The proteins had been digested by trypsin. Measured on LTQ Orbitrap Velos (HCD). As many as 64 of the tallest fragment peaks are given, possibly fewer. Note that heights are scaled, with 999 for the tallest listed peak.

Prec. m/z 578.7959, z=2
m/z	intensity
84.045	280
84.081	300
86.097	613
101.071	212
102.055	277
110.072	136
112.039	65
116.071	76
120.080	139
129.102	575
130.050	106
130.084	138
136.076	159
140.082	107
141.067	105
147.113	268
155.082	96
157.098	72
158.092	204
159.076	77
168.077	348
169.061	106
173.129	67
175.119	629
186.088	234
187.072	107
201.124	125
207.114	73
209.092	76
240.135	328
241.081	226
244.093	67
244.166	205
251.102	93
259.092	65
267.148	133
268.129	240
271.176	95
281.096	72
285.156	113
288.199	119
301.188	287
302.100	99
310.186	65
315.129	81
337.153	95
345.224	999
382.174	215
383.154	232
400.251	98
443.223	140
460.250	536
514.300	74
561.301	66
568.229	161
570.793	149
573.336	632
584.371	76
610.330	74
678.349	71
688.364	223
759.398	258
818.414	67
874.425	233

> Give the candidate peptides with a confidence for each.
[Acetyl]-SEADQALVGPK
Reliability: firm

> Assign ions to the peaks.
86.097: immonium L/I; 129.102: y1-18; 84.081: immonium K-17; 301.188: y3; 84.045: immonium E-18; 102.055: a1; 147.113: y1; 241.081: b2-18; 101.071: immonium Q; 244.166: y2; 130.084: y1-17; 130.050: b1; 400.251: y4; 584.371: y6; 259.092: b2

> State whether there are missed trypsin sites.
No missed cleavages.

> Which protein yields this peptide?
General transcription factor 3C polypeptide 4 (Gtf3c4, Q8BMQ2), residues 2 to 12.

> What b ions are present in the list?
b1 and b2.

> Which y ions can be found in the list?
y1, y2, y3, y4 and y6.